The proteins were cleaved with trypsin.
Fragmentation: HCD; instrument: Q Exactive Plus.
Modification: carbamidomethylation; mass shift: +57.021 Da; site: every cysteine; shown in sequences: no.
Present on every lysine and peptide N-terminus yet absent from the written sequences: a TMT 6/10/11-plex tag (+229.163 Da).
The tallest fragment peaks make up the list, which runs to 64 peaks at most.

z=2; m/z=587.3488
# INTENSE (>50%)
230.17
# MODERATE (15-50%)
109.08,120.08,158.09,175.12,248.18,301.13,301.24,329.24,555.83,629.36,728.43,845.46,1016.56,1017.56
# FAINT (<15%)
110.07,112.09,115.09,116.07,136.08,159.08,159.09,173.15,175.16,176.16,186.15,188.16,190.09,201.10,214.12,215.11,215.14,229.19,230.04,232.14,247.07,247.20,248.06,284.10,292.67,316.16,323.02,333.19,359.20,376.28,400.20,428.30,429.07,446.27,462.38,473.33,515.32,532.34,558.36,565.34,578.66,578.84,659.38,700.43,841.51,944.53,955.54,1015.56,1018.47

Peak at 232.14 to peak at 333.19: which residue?
The gap is 101.05, which matches threonine (T), residue mass 101.05.

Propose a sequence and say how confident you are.
VWNVITGR
Certainty: 99%

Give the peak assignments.
  112.09 immonium R-NH3
  158.09 y1-NH3
  159.08 internal TG
  159.09 immonium W
  175.12 y1
  214.12 internal NV
  215.11 y2-NH3
  215.14 internal IT
  230.17 cleaved tag
  232.14 y2
  301.13 internal WN
  301.24 a1
  316.16 y3-NH3
  329.24 b1
  333.19 y3
  400.20 internal WNV
  446.27 y4
  515.32 b2
  578.84 prec-NH3++
  629.36 b3
  659.38 y6
  700.43 a4
  728.43 b4
  841.51 b5
  845.46 y7

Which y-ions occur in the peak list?
y1, y2, y3, y4, y6 and y7.

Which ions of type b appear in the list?
b1, b2, b3, b4 and b5.

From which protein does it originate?
Apoptotic protease-activating factor 1 (Apaf1, O88879), residues 1069 to 1076.